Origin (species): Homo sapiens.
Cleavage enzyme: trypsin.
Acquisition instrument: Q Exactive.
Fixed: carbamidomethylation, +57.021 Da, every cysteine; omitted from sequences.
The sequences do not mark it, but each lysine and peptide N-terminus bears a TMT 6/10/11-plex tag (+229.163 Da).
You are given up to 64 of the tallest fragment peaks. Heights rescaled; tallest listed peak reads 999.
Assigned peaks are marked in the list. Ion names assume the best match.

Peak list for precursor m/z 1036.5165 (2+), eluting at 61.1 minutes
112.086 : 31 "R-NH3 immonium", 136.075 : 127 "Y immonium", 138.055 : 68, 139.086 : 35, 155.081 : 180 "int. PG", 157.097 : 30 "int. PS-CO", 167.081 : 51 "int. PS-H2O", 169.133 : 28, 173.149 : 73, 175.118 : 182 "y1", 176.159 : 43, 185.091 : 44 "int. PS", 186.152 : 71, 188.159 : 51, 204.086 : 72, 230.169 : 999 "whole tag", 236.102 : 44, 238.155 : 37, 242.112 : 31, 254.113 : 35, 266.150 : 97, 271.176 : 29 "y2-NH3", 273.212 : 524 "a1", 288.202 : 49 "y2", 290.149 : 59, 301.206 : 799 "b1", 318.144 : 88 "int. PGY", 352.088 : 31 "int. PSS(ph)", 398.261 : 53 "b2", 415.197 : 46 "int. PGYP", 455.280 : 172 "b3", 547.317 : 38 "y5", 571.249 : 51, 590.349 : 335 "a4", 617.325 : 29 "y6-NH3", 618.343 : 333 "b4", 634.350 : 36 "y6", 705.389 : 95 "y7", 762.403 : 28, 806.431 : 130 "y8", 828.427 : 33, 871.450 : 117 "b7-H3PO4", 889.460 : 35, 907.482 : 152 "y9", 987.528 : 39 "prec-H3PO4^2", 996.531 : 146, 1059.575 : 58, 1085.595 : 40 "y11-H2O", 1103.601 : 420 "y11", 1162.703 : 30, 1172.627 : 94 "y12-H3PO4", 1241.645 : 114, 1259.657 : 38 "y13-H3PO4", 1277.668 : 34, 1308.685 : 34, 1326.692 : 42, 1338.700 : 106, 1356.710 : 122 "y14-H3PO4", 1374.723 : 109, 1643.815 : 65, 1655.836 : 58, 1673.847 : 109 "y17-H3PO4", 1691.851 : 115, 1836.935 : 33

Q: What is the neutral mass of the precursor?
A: Neutral mass = 2 × (m/z − 1.00728) = 2071.018 Da.

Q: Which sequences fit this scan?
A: APGYPSS(ph)PVTTASGTTLR (0.95)